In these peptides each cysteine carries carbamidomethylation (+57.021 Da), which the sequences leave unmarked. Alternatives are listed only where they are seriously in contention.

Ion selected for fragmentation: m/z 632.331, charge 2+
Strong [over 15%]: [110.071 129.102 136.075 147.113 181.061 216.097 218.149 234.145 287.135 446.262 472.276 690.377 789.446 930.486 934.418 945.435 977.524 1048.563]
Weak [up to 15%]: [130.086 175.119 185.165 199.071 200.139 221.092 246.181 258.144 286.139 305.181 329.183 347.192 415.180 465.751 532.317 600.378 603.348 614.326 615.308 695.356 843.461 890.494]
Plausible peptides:
1. SQASTVSANIASK, high
Modifications: none | Chemical formula: C51H90N16O21 | Matched intensity: 50% | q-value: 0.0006 | Taxon: Mus musculus
Peak labels: 147.113 y1, 234.145 y2, 305.181 y3, 603.348 y6, 690.377 y7, 789.446 y8, 890.494 y9, 977.524 y10, 1048.563 y11, 216.097 b2, 287.135 b3, 129.102 y1-H2O, 130.086 y1-NH3, 199.071 b2-NH3, 258.144 VSA internal

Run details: Biological source: Mus musculus. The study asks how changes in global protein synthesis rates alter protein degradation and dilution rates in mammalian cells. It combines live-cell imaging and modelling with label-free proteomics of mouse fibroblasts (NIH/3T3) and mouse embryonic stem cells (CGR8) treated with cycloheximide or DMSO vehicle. Proteins were subjected to digestion with trypsin. Recorded with HCD fragmentation (instrument: Orbitrap Exploris 480).